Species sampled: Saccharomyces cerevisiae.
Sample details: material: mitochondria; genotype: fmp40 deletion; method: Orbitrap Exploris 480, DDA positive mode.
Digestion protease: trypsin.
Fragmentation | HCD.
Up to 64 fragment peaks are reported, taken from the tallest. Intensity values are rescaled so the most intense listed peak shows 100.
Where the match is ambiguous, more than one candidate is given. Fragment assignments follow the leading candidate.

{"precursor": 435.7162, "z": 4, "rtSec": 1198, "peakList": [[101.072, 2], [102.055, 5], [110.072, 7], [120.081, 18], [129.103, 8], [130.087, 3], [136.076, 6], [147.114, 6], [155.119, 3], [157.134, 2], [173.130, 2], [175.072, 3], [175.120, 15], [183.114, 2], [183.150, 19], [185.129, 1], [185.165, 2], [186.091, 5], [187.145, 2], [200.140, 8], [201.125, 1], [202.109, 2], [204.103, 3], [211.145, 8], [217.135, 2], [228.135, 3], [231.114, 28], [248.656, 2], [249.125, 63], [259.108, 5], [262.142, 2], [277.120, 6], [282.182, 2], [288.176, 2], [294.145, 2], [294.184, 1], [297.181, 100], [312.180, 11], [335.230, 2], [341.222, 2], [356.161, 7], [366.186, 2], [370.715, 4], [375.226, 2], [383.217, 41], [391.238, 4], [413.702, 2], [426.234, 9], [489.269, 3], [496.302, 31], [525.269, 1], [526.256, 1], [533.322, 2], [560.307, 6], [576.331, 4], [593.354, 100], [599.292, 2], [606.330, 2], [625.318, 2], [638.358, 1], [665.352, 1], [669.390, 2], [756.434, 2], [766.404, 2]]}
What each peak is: y1 (147.114); y2 (294.184); y3 (391.238); y5 (665.352); y6 (766.404); y10(2+) (599.292); b2 (228.135); b3 (341.222); y1-H2O (129.103); y1-NH3 (130.087); b5-H2O (525.269); b5-NH3 (526.256); a2 (200.140); immonium Q (101.072); immonium H (110.072); immonium F (120.081)
Call: NLIDSSDTQTHHPFK (90%)
Elemental formula: C75H114N22O26; Precursor mass error: +4.7 ppm; Intensity explained: 12%; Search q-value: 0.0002; Species: Saccharomyces cerevisiae; Precursor neutral mass: 1738.836 Da